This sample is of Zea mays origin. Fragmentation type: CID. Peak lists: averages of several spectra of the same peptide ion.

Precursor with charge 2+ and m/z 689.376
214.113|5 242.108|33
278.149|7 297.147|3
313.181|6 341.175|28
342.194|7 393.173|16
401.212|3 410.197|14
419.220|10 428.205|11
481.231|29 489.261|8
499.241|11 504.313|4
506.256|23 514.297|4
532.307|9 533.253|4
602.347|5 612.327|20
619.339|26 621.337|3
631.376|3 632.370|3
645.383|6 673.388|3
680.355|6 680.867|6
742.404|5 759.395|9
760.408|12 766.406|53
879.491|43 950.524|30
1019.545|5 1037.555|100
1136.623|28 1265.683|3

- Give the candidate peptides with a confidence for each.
  (ac)-AGAVSALFLLDMK
P(correct): 99%

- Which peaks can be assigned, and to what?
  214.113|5[a3] 242.108|33[b3]
278.149|7[y2] 297.147|3[none]
313.181|6[a4] 341.175|28[b4]
342.194|7[internal-LLD] 393.173|16[y3]
401.212|3[none] 410.197|14[b5-H2O]
419.220|10[internal-SALF] 428.205|11[b5]
481.231|29[b6-H2O] 489.261|8[internal-FLLD]
499.241|11[b6] 504.313|4[none]
506.256|23[y4] 514.297|4[none]
532.307|9[none] 533.253|4[none]
602.347|5[none] 612.327|20[b7]
619.339|26[y5] 621.337|3[none]
631.376|3[none] 632.370|3[none]
645.383|6[none] 673.388|3[none]
680.355|6[prec-H2O^2+] 680.867|6[prec-H2O^2+ 13C]
742.404|5[none] 759.395|9[b8]
760.408|12[none] 766.406|53[y6]
879.491|43[y7] 950.524|30[y8]
1019.545|5[y9-H2O] 1037.555|100[y9]
1136.623|28[y10] 1265.683|3[none]

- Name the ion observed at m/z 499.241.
  The signal at m/z 499.241 is annotated b6: the first 6 residues (AGAVSA), charge 1+.

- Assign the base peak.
  m/z 1037.555 is identified as y9, representing the last 9 residues (SALFLLDMK), charge 1+.

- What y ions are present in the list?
  y2, y3, y4, y5, y6, y7, y8, y9 and y10.